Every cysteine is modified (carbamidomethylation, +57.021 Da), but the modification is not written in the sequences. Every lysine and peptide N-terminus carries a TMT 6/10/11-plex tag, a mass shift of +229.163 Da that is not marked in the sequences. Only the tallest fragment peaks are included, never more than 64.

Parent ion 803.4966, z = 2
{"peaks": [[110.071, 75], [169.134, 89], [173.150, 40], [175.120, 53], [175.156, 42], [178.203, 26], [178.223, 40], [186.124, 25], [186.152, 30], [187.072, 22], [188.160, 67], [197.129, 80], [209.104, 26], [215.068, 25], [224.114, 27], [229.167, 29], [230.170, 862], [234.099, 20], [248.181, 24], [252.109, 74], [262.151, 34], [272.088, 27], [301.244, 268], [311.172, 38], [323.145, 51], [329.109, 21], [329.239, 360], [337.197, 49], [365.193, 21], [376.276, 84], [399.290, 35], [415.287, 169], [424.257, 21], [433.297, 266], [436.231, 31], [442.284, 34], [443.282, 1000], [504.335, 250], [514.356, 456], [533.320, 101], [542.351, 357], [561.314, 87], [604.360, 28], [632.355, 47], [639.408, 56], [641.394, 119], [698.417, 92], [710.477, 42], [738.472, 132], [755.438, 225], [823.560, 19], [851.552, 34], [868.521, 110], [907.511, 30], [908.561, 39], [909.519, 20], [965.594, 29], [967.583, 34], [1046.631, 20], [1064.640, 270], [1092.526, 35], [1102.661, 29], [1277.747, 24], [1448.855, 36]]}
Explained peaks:
376.276: y1
433.297: y2
504.335: y3
641.394: y4
698.417: y5
755.438: y6
868.521: y7
967.583: y8
1064.640: y9
1277.747: y11
329.239: b1
443.282: b2
542.351: b3
639.408: b4
738.472: b5
851.552: b6
965.594: b8
1102.661: b9
301.244: a1
415.287: a2
514.356: a3
710.477: a5
823.560: a6
169.134: VP-CO internal
197.129: VP internal
209.104: HA internal
252.109: GGH internal
311.172: NVP internal
323.145: GGHA internal
365.193: IGGH internal
424.257: PVIGG internal
561.314: PVIGGH internal
110.071: immonium H
230.170: cleaved tag
Candidates, best first:
1) VNVPVIGGHAGK, 99%
Calculated monoisotopic mass: 1604.9768 Da | Backbone bonds with an ion: 11 of 11 | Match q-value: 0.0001 | Source protein: Malate dehydrogenase, mitochondrial (Mdh2, P08249) | Residues: 192-203 | Species: Mus musculus | Order taken from the database: none

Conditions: The analysed material came from Mus musculus. Sample conditions: run type: fraction series; material: soleus muscle. Enzymatic digestion was performed using trypsin. Fragmentation was carried out by HCD, with LTQ Orbitrap Elite as the instrument.